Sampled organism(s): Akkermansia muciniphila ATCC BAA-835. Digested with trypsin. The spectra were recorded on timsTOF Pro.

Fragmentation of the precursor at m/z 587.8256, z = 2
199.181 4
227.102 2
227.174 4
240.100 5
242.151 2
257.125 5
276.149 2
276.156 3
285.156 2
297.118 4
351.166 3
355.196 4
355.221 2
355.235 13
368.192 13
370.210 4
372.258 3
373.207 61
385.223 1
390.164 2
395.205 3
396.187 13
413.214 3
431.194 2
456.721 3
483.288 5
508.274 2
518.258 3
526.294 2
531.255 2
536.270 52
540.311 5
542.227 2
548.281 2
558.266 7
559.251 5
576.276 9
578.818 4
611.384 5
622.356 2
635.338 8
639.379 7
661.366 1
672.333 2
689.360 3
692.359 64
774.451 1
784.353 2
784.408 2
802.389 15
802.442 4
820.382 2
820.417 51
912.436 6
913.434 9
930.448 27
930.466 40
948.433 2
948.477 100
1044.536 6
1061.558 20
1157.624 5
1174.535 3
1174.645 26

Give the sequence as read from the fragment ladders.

The uncharged mass of the precursor at m/z 587.8256 (2+) is 1173.637 Da.

y ladder, read from the C-terminal end, beginning with water plus a proton (19.018):
y2 276.156: +257.138 = a gap, perhaps E + K, or R + T
y3 373.207: +97.051 = P
y4 536.270: +163.063 = Y
y5 635.338: +99.068 = V
y6 692.359: +57.021 = G
y7 820.417: +128.058 = Q
y8 948.477: +128.060 = Q
y9 1061.558: +113.081 = L/I
How far from the last y ion to MH+? 113.09 = L/I

b ions: N-terminus first, starting mass one proton (1.007):
b2 227.174: +226.167 = maybe L/I + L/I
b3 355.235: +128.061 = Q
b4 483.288: +128.053 = Q
b5 540.311: +57.023 = G
b6 639.379: +99.068 = V
b7 802.442: +163.063 = Y
Gap from the last b ion to MH+ - H2O: 354.19 = an unresolved gap

Result: LLQQGVYP(257.138 Da), incomplete where a mass is shown. I and L are not distinguished.

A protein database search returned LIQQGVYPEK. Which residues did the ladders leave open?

257.138 Da is EK, whose residues add up to 257.138.
Whole peptide: calculated 1173.639 Da, measured 1173.637.

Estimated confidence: very high
Ions assigned: {"y2": 276.16, "y3": 373.21, "y4": 536.27, "y5": 635.34, "y6": 692.36, "y7": 820.42, "y8": 948.48, "y9": 1061.56, "b2": 227.17, "b3": 355.24, "b4": 483.29, "b5": 540.31, "b6": 639.38, "b7": 802.44, "y3-H2O": 355.20, "y4-H2O": 518.26, "y8-H2O": 930.47, "y9-NH3": 1044.54, "b6-NH3": 622.36, "a2": 199.18, "a6": 611.38, "a7": 774.45, "parent-H2O²⁺": 578.82, "parent": 1174.65, "int. PE": 227.10, "int. IQ": 242.15, "int. QQ": 257.13, "int. QGV": 285.16, "int. IQQ": 370.21, "int. YPE": 390.16, "int. QQGV": 413.21}